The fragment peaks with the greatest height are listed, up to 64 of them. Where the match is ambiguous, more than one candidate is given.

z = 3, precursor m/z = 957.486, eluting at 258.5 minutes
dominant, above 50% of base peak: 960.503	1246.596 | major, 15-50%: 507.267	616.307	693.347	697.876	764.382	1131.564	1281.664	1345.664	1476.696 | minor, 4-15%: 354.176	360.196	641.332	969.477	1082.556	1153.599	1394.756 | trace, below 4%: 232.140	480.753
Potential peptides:
1. KLENMPQQIAQIMVDGNPVAWFQGR | near certain, 99%
Calculated mass: 2869.4367 Da
Intensity explained: 100%
Bonds covered: 15 of 24
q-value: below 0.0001
Protein: Carbamoyltransferase (PP_4944, Q88D83)
Residues: 397-421
Residues the ladder does not order: K1-M5, P6-Q8, G16-N17, P18-V19, G24-R25
Interpreted peaks: y2 232.140 | y3 360.196 | y4 507.267 | y5 693.347 | y6 764.382 | y8 960.503 | y8++ 480.753 | y10 1131.564 | y11 1246.596 | y12 1345.664 | y13 1476.696 | b5 616.307 | b8 969.477 | b9 1082.556 | b10 1153.599 | b11 1281.664 | b11++ 641.332 | b12 1394.756 | b12++ 697.876 | internal-PQQ 354.176

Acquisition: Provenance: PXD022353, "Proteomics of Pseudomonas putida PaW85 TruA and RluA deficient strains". Sample species: Pseudomonas putida KT2440. Experimental condition: strain: PaW85 (KT2440 isogenic); material: whole cells; genotype: wild type; medium: M9 glucose + casamino acids; time: mid-log phase. The digestion used trypsin. Measured on LTQ Orbitrap XL.